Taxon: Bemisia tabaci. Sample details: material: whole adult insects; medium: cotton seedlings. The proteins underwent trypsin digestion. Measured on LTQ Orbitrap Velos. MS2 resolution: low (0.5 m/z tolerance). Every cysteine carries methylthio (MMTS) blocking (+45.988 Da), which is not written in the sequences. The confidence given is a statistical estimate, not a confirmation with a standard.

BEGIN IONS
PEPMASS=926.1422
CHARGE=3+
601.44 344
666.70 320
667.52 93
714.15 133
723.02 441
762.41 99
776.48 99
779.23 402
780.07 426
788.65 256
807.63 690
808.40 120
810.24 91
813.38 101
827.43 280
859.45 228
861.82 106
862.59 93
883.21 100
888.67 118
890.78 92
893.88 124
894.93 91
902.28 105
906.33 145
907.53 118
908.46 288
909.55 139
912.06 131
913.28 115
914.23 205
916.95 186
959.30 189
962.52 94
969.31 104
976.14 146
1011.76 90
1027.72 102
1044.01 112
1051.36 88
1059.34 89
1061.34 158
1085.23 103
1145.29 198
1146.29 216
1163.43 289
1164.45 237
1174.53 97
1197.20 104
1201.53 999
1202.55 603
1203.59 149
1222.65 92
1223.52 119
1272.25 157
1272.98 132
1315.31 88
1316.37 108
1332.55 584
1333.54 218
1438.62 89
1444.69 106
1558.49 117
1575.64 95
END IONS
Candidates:
1. DGSQVQFNSSLPALMPSETLVELVSK, 90%
Mods: none
Mass error: +1.7 ppm
Matched intensity: 48%
Bond coverage: 6 of 25
Residues the ladder does not order: D1-F7, N8-L11, P12-L14, P16-L23, S25-K26
Assignments: 1201.53 = y11; 601.44 = y11++; 1332.55 = y12; 807.63 = y15++; 762.41 = b7; 1163.43 = b11; 1444.69 = b14; 723.02 = b14++; 1575.64 = b15; 788.65 = b15++; 1222.65 = b23++; 1272.25 = b24++; 779.23 = b15-H2O++; 666.70 = b13++ or y12++; 1164.45 = b11 isotope; 1202.55 = y11 isotope; 1333.54 = y12 isotope